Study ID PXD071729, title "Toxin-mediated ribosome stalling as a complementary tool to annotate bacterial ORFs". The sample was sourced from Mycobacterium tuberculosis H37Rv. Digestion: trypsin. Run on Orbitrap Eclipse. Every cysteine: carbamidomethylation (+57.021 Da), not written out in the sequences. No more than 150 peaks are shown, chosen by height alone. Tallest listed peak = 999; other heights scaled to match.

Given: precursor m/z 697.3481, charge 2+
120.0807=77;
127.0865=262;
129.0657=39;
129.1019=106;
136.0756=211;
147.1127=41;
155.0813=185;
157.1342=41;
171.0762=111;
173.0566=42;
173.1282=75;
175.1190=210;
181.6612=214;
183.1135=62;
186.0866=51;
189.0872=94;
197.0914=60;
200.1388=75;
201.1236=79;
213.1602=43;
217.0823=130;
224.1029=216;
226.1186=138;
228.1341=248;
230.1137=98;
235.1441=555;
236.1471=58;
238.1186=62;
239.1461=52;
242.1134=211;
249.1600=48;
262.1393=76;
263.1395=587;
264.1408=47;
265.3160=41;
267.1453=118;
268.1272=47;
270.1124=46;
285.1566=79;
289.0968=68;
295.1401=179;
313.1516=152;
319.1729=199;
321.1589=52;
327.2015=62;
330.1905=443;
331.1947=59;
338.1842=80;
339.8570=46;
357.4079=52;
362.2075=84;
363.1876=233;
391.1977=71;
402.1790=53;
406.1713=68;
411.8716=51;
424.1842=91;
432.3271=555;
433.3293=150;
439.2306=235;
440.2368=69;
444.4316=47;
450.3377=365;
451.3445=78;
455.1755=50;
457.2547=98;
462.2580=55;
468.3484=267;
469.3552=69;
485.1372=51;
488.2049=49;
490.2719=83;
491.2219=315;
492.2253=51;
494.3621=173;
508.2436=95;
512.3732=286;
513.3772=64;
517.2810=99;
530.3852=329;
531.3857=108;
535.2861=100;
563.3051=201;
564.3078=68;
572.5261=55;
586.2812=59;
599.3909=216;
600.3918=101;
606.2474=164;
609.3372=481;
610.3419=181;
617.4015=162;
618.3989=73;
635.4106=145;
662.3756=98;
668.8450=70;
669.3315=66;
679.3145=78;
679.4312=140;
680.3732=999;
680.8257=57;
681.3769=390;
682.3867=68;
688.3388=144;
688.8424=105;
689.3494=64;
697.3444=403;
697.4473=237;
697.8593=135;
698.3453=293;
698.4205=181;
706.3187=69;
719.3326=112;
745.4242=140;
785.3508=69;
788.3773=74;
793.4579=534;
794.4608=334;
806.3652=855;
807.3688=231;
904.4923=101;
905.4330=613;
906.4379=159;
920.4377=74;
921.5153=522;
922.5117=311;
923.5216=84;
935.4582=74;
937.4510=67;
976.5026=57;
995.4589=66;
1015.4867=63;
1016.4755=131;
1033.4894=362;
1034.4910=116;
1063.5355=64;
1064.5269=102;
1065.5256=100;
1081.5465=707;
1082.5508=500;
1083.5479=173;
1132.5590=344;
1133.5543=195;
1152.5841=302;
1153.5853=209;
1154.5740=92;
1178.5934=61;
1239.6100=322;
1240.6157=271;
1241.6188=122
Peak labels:
- y6, 680.37
- y9, 1081.55
- y7, 793.46
- y8, 921.52
- y9 iso1, 1082.55
- y5, 609.34
- prec++, 697.34
- y6 iso1, 681.38
- y7 iso1, 794.46
- y11, 1239.61
- y8 iso1, 922.51
- y10, 1152.58
- y11 iso1, 1240.62
- a2, 127.09
- y3, 439.23
- b3-H2O, 224.10
- b3, 242.11
- imm(Y), 136.08
- y1, 175.12
- y10 iso1, 1153.59
- b2, 155.08
- y5 iso1, 610.34
- b4-H2O, 295.14
- y9 iso2, 1083.55
- b4, 313.15
- prec-H2O++, 688.34
- y11 iso2, 1241.62
- prec-H2O++ iso1, 688.84
- y9-NH3, 1064.53
- y8-NH3, 904.49
- y4-NH3, 535.29
- y9-NH3 iso1, 1065.53
- y8 iso2, 923.52
- y2, 338.18
- a4, 285.16
- y12++, 668.85
- y3 iso1, 440.24
- b10-H2O, 937.45
- y9-H2O, 1063.54
- prec-H2O++ iso2, 689.35
- CQI internal, 402.18
- y2-NH3, 321.16
- b5-H2O, 455.18
Hits:
1. GPSACQIAGITYR (0.99)
Modified residues: only the fixed ones
Formula: C59H96N18O19S
Precursor mass error: -0.2 ppm
Explained intensity: 40%
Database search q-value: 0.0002
From protein: Uncharacterized HTH-type transcriptional regulator Rv1830 (Rv1830, P9WME5)
Protein's organism: Mycobacterium tuberculosis
Neutral mass: 1392.682 Da
Stretches of unproven order: G9-I10
Looks chimeric with: VYVQVSLDGDGSR [z=2] - b2 263.14, y3 319.17, b3 362.21, y5 491.22, y6 606.25, y7 719.33, y8 806.37, y9 905.43, y10 1033.49, y11 1132.56, b11 1133.55